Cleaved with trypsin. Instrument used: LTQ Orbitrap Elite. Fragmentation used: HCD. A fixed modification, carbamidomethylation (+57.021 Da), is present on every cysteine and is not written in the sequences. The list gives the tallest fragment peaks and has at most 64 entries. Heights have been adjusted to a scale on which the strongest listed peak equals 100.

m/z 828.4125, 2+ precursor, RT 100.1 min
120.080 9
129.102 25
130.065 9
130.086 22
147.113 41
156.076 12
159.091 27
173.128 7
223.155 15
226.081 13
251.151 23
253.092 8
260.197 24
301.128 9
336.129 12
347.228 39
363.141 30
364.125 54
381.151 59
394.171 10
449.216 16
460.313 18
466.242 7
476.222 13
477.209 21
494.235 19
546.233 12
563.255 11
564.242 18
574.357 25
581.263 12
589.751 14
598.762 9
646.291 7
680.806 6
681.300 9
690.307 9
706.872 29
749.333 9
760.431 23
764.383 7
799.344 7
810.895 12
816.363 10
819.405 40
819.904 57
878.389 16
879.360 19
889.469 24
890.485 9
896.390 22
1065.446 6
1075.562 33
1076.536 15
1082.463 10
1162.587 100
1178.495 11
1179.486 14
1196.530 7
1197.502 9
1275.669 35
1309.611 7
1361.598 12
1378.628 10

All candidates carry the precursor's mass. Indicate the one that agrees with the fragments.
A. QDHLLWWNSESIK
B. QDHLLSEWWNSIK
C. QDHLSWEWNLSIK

Option C.

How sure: 99%
Labelled peaks: 1162.587 y9, 381.151 b3, 819.904 precursor-NH3^2, 364.125 b3-NH3, 147.113 y1, 819.405 precursor-H2O^2, 347.228 y3, 1275.669 y10, 1075.562 y8, 363.141 b3-H2O, 706.872 y11^2, 159.091 W immonium, 129.102 y1-H2O, 574.357 y5, 260.197 y2, 889.469 y7, 760.431 y6, 251.151 int HL, 130.086 y1-NH3, 896.390 b7, 477.209 b4-NH3, 494.235 b4, 879.360 b7-NH3, 460.313 y4, 564.242 b5-NH3, 878.389 b7-H2O, 223.155 int HL-CO, 589.751 b9-H2O^2, 1179.486 b9-NH3, 226.081 b2-H2O, 476.222 b4-H2O, 581.263 b5, 563.255 b5-H2O, 1178.495 b9-H2O, 1082.463 b8, 1378.628 b11-H2O, 598.762 b9^2, 690.307 b11-NH3^2, 749.333 b6-H2O, 301.128 int WN, 253.092 int DH, 1196.530 b9, 646.291 b10-H2O^2, 466.242 a4, 1309.611 b10, 764.383 y12^2, 1065.446 b8-NH3